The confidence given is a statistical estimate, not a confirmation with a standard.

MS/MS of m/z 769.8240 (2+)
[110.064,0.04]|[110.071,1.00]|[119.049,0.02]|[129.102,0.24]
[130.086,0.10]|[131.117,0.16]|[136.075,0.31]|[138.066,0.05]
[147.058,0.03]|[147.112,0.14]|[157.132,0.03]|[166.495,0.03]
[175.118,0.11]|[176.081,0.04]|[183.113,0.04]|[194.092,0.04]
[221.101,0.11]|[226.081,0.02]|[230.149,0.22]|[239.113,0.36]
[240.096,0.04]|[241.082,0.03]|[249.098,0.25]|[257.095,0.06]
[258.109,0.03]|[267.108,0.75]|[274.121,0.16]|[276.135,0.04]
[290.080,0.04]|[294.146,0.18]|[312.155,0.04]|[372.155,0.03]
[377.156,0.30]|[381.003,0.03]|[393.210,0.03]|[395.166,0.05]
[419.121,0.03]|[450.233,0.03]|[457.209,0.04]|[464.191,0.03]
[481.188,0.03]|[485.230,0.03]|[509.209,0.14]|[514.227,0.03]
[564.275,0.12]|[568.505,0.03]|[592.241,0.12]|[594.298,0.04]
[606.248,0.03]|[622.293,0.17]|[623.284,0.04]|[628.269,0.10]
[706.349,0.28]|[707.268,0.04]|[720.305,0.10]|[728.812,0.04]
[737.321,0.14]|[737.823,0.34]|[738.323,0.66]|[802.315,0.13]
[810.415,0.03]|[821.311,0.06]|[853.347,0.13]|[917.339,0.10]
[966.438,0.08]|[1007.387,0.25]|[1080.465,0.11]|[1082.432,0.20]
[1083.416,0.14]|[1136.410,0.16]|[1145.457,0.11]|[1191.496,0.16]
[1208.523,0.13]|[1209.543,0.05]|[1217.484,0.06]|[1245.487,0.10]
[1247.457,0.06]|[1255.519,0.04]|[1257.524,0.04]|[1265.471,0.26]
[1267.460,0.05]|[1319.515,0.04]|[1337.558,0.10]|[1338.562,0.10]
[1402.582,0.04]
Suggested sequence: HEQNIDC(pam)GGGYM(ox)K
Reliability: fair, 75%
Observed mass: 1537.633 Da
Explained peaks:
110.071 imm. H
129.102 y1-H2O
130.086 y1-NH3
136.075 imm. Y
147.112 y1
230.149 y2-CH4SO
239.113 a2
240.096 int. EQ-H2O
249.098 b2-H2O
258.109 int. EQ
267.108 b2
276.135 y2-H2O
290.080 int. DC(pam)
294.146 y2
377.156 b3-H2O
393.210 y3-CH4SO
395.166 b3
450.233 y4-CH4SO
457.209 y3
485.230 int. EQNI
509.209 b4
514.227 y4
564.275 y6-CH4SO
594.298 a5
622.293 b5
628.269 y6
737.321 b6
737.823 prec-CH4SO++
738.323 y7-CH4SO
802.315 y7
853.347 y8-CH4SO
917.339 y8
1007.387 b9-H2O
1080.465 y10-CH4SO
1082.432 b10
1208.523 y11-CH4SO
1245.487 b11
1255.519 y11-NH3

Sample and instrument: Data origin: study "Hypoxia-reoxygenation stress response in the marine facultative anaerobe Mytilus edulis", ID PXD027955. The sample was obtained from Mytilus edulis. The sample: material: digestive gland mitochondria; extract: phosphoprotein enrichment; treatment: normoxic control. The proteins were cleaved with trypsin. The mass spectrometer was Q Exactive.